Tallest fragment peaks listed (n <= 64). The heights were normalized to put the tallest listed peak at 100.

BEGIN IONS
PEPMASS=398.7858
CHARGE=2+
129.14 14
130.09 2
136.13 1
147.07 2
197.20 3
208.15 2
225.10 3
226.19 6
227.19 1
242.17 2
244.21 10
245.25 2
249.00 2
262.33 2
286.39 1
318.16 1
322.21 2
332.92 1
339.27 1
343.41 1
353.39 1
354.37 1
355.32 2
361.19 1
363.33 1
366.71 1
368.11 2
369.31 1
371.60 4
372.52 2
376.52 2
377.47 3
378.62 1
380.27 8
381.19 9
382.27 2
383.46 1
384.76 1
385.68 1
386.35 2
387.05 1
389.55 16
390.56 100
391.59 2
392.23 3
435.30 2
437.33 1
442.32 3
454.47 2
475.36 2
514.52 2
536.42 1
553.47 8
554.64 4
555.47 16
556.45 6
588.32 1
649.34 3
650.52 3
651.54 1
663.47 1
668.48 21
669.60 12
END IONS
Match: KIIVVPK
P(correct): 0.99
Mods: none
Elemental formula: C39H73N9O8
Theoretical neutral mass: 795.5582 Da
Share of listed intensity explained: 36%
Backbone bonds with an ion: 5 of 6
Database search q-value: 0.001
Neutral mass: 795.557 Da
Order not shown by the fragments: P6-K7
Fragment annotation: y2+ +PK at 244.21, y4+ +VV at 442.32, y5+ +I at 555.47, y6+ +I at 668.48, b3+ +KII at 355.32, b4+ +V at 454.47, b5+ +V at 553.47, y1-H2O+ at 129.14, y2-H2O+ at 226.19, p-H2O++ at 389.55, y5+ isotope at 556.45, y6+ isotope at 669.60

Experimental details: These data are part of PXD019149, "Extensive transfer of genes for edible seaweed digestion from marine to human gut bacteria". This one is from Bacteroides thetaiotaomicron. Digestion was done with trypsin. The peptides were measured on LTQ Orbitrap Classic. Expect fragment mass errors of up to 0.5 m/z.